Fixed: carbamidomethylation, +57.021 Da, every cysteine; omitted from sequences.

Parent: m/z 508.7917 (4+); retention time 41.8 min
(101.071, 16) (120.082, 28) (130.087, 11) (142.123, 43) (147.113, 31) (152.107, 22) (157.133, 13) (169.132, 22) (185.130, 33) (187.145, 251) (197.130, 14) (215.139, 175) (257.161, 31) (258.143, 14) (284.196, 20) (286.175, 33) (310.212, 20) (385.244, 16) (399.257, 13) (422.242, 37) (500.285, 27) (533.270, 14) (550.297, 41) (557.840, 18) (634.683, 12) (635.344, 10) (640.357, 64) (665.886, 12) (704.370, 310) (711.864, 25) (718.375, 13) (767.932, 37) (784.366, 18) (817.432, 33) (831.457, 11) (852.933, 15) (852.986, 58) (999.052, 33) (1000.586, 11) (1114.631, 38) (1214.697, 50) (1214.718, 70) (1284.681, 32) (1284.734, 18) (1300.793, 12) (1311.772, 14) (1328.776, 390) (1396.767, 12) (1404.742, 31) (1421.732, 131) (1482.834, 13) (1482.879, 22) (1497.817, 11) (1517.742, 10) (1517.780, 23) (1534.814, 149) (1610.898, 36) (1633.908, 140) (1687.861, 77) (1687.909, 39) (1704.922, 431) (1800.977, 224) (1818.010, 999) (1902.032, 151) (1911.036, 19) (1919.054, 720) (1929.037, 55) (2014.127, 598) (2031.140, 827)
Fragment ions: 147.113 y1 +K; 422.242 y3 +FQ; 550.297 y4 +Q; 704.370 y6 +PG; 1284.681 y11; 1421.732 y12 +H; 1534.814 y13 +L; 1633.908 y14 +V; 1704.922 y15 +A; 1818.010 y16 +I; 1919.054 y17 +T; 640.357 y17³⁺; 215.139 b2 +LT; 399.257 b4 +IA; 1214.718 b11; 1328.776 b12 +N; 1482.834 b14 +PG; 1610.898 b15 +Q; 130.087 y1-NH3; 257.161 y2-H2O; 258.143 y2-NH3; 533.270 y4-NH3; 1517.780 y13-NH3; 1687.909 y15-NH3; 1800.977 y16-NH3; 1902.032 y17-NH3; 197.130 b2-H2O; 310.212 b3-H2O; 1311.772 b12-NH3; 187.145 a2; 284.196 int IAV; 286.175 int TIA; 385.244 int TIAV; 101.071 immonium Q; 120.082 immonium F
Best hit: LTIAVLHRPVNNPGQFQK, confident
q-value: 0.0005

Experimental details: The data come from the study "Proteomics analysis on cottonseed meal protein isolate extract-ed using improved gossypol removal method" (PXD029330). Species of origin: Gossypium hirsutum. The study developed an alkaline extraction with an acidified ethanol gossypol-removal step to make a cottonseed meal protein isolate fit for human food. Label-free shotgun proteomics compared the isolate before and after gossypol removal, with three biological replicates each. Digestibility fractions from an in vitro pepsin and trypsin/chymotrypsin assay were also profiled. Experimental condition: material: cottonseed meal protein isolate; treatment: gossypol removal (phosphoric acid in ethanol). The sample was digested using trypsin. Data acquired on TripleTOF 6600.